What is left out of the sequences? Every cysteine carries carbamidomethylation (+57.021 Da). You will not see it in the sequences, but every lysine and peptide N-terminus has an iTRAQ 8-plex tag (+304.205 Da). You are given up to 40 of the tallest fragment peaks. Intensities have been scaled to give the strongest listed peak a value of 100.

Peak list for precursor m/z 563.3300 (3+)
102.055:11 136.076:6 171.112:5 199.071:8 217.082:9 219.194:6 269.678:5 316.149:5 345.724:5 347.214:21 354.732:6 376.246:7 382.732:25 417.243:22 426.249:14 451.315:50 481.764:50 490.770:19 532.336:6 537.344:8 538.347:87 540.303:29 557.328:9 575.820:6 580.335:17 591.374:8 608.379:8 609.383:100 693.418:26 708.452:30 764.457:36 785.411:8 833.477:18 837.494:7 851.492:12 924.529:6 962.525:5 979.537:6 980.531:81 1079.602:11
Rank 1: AFGLASEVASK
How sure: 99%
Modifications: only the fixed ones; Monoisotopic mass: 1686.9766 Da; Intensity explained: 71%; Cleavages seen: 9 of 10; Protein match: SHSP domain-containing protein (PHATRDRAFT_46448, B7G195); Location: 91-101; Protein's organism: Phaeodactylum tricornutum
Assigned peaks: [(102.055, "immonium E"), (171.112, "int. GL"), (199.071, "int. SE-H2O"), (217.082, "int. SE"), (269.678, "y2^2"), (316.149, "int. SEV"), (345.724, "y4-H2O^2"), (354.732, "y4^2"), (376.246, "b1"), (451.315, "y1"), (538.347, "y2"), (557.328, "precursor-H2O^3"), (580.335, "b3"), (591.374, "y3-H2O"), (609.383, "y3"), (693.418, "b4"), (708.452, "y4"), (764.457, "b5"), (833.477, "b6-H2O"), (837.494, "y5"), (851.492, "b6"), (924.529, "y6"), (962.525, "b7-H2O"), (980.531, "b7"), (1079.602, "b8")]

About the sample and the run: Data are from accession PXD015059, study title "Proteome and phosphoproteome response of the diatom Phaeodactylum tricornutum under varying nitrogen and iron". The biological material was derived from Phaeodactylum tricornutum. The sample: material: cells. The proteins underwent trypsin digestion. Recorded on LTQ Orbitrap Velos.